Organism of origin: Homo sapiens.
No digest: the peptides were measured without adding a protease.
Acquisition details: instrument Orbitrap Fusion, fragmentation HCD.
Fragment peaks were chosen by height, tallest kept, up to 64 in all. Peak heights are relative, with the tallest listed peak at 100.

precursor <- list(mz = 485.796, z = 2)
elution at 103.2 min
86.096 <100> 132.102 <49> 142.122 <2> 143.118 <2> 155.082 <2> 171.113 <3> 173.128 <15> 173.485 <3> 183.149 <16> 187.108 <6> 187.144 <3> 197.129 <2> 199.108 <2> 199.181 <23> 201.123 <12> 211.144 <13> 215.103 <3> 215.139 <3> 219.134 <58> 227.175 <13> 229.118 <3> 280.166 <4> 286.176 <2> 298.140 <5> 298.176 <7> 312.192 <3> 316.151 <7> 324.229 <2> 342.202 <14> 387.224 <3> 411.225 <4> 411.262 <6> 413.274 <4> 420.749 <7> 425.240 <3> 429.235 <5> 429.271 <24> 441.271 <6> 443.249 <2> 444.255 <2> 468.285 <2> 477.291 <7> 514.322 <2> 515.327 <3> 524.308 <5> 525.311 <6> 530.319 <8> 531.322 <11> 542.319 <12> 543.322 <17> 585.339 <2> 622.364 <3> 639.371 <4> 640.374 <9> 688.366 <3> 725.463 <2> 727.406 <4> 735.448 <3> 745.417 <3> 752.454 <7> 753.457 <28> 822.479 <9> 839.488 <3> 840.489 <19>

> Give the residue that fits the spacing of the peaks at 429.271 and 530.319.
Spacing 101.048 -> threonine (T), residue mass 101.048.

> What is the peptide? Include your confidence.
#1 LLDVTPLSL, probability 0.99

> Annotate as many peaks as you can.
immonium L/I 86.096
y1 132.102
TP-CO internal 171.113
PL-CO internal 183.149
DV-CO internal 187.108
TP internal 199.108
a2 199.181
y2-H2O 201.123
PL internal 211.144
DV internal 215.103
y2 219.134
b2 227.175
LD internal 229.118
VTP-H2O internal 280.166
DVT-H2O internal 298.140
VTP internal 298.176
TPL internal 312.192
DVT internal 316.151
b3 342.202
y4-H2O 411.262
a4 413.274
LDVT internal 429.235
y4 429.271
b4 441.271
a5 514.322
b5-H2O 524.308
y5 530.319
b5 542.319
b6 639.371
b7 752.454
b8 839.488